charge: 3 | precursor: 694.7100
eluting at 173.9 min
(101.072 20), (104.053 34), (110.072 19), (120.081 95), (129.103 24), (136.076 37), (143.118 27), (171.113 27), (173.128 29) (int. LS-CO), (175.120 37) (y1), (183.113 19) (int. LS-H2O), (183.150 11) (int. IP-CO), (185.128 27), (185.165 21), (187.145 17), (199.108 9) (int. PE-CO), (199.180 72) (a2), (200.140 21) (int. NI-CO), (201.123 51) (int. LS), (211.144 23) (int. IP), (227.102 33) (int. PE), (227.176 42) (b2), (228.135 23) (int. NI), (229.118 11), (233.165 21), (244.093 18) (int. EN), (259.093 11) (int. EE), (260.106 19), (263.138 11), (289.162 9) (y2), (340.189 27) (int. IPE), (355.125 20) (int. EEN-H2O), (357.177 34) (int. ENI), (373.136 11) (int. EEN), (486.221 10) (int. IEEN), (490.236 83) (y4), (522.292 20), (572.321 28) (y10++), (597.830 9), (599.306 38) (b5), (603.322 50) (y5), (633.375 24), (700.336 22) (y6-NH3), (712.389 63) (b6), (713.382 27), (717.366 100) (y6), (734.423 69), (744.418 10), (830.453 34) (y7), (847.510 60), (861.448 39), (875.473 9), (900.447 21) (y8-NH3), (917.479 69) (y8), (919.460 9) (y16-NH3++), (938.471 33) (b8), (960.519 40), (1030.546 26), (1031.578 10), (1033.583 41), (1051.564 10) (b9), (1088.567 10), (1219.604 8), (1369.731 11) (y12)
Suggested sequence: IIEENIPELLSLNLSNNR isolated at M+1 [very likely]
Modified residues: none
Organism: Homo sapiens
Observed mass: 2081.108 Da (M+1 peak)

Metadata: Organism: Homo sapiens. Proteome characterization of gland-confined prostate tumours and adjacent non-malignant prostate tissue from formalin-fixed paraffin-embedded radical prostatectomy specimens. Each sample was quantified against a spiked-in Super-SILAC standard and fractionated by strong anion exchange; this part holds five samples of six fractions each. Recorded for this sample: material: prostate tissue, formalin-fixed paraffin-embedded; method: Super-SILAC spike-in standard, SAX fractionation, Q Exactive; extract: whole cell protein extract, FASP digest. Digest: trypsin. The peptide ions were fragmented by HCD.